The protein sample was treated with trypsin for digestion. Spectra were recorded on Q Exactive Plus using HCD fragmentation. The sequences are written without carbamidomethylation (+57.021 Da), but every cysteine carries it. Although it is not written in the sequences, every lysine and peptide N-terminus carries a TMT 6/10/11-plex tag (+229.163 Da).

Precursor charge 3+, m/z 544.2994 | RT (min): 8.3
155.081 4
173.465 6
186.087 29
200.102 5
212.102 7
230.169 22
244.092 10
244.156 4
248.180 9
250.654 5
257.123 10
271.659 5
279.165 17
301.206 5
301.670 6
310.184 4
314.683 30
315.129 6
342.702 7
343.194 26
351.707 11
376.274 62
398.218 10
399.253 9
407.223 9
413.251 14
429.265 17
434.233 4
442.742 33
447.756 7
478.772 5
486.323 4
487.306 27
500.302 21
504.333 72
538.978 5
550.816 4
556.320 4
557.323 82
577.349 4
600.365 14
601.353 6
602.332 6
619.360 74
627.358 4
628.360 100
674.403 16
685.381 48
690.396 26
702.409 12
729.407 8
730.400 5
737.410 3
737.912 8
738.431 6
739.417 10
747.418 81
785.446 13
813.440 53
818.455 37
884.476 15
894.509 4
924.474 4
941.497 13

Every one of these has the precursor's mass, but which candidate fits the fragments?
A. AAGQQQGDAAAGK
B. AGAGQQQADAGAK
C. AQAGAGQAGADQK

C = AQAGAGQAGADQK.

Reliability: secure
Fragment matches:
ion	m/z
y1	376.274
y2	504.333
y3	619.360
y3^2	310.184
y4	690.396
y5	747.418
y6	818.455
b1	301.206
b2	429.265
b3	500.302
b4	557.323
b5	628.360
b6	685.381
b7	813.440
b8	884.476
b9	941.497
y2-H2O	486.323
y2-NH3	487.306
y2-NH3^2	244.156
y3-H2O	601.353
y3-NH3	602.332
y3-NH3^2	301.670
y5-H2O	729.407
b9-NH3	924.474
a5	600.365
a7	785.446
internal-GQ	186.087
internal-QA	200.102
internal-DQ	244.092
internal-QAG	257.123
internal-ADQ	315.129
tag ion	230.169